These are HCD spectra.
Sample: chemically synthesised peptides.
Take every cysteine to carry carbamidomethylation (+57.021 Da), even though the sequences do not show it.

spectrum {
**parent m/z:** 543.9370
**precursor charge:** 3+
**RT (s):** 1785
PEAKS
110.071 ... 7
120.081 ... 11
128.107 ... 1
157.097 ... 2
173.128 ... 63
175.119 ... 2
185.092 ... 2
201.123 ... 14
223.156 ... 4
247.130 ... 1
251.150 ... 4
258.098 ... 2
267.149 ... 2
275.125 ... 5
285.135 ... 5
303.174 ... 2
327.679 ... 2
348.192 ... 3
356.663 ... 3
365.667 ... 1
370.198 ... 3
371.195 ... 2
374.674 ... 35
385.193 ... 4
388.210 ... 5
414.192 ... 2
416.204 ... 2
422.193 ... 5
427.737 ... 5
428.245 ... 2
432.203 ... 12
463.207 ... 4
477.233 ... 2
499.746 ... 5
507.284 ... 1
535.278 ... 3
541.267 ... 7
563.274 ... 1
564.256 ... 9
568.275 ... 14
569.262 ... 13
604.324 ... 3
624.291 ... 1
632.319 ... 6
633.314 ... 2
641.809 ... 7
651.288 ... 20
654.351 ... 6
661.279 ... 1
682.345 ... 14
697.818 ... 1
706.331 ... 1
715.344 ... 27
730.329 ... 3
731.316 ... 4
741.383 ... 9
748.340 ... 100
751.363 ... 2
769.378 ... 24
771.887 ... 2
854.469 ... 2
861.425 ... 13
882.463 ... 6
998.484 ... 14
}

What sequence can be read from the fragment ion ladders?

The precursor at m/z 543.9370 with charge 3+ has a neutral mass of 1628.789 Da.

The y-ion series, read from the C-terminus, with a start of 19.018 (water plus a proton):
y1 175.119: +156.101 = R
y2 303.174: +128.055 = Q
y3 463.207: +160.033 = C(+57.02)
y4 564.256: +101.049 = T
y5 651.288: +87.032 = S
y6 748.340: +97.052 = P
y7 861.425: +113.085 = L/I
y8 998.484: +137.059 = H
Interval from the last y ion to the full peptide (MH+): 631.31 = an open gap

Series: b; read from: N-terminus; start: a proton (1.007):
b2 201.123: +200.116 = perhaps L/I + S, or T + V (order unknown)
b3 348.192: +147.069 = F
b5 632.319: +284.127 = perhaps F + H (order unknown)
b6 769.378: +137.059 = H
b7 882.463: +113.085 = L/I

That gives [gap 200.116]F[gap 284.127]HLPSTCQR; these steps do not settle the rest. I and L are not distinguished.

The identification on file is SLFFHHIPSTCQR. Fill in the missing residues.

SL accounts for the 200.116 gap (calc. 200.116).
FH accounts for the 284.127 gap (calc. 284.127).
Calculated mass 1628.788 Da; observed 1628.789 Da.

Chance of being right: 99%
Assigned peaks:
mz,ion
175.119,y1
303.174,y2
463.207,y3
564.256,y4
651.288,y5
748.340,y6
374.674,y6^2
861.425,y7
998.484,y8
499.746,y8^2
568.275,y9^2
641.809,y10^2
715.344,y11^2
477.233,y11^3
771.887,y12^2
201.123,b2
348.192,b3
632.319,b5
769.378,b6
385.193,b6^2
882.463,b7
730.329,y6-18
731.316,y6-17
365.667,y6-18^2
706.331,y11-18^2
751.363,b6-18
173.128,a2
604.324,a5
741.383,a6
854.469,a7
157.097,int. PS-28
185.092,int. PS
223.156,int. HI-28
247.130,int. HH-28
251.150,int. HI
275.125,int. HH
285.135,int. FH
388.210,int. HHI
422.193,int. FHH
432.203,int. FFH
535.278,int. FHHI
569.262,int. FFHH
110.071,imm. H
120.081,imm. F